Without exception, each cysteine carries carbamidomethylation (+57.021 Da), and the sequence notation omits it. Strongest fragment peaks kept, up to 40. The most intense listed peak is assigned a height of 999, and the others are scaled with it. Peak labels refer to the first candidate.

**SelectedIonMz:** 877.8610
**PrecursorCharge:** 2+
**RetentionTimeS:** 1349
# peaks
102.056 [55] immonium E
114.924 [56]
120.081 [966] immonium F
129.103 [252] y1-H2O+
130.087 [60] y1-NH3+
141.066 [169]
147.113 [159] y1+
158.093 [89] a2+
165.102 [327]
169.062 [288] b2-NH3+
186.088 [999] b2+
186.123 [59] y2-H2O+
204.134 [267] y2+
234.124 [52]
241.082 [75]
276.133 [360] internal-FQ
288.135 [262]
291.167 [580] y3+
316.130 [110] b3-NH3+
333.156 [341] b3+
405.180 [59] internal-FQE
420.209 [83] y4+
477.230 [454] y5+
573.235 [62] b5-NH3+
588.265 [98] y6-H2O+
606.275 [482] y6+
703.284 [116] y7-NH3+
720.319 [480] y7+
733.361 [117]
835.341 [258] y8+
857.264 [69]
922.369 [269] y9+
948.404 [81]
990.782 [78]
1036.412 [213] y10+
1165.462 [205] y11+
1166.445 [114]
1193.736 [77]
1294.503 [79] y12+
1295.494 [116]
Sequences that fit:
1) ANFQEENSN[Deamidated]NEGESGK	80%
2) ANFQEENSNN[Deamidated]EGESGK	15%
Observed mass: 1753.707 Da

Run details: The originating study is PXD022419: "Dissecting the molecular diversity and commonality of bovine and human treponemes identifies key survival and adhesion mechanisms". Sample details: material: cell pellet. The protein sample was treated with trypsin for digestion. Instrument = Q Exactive.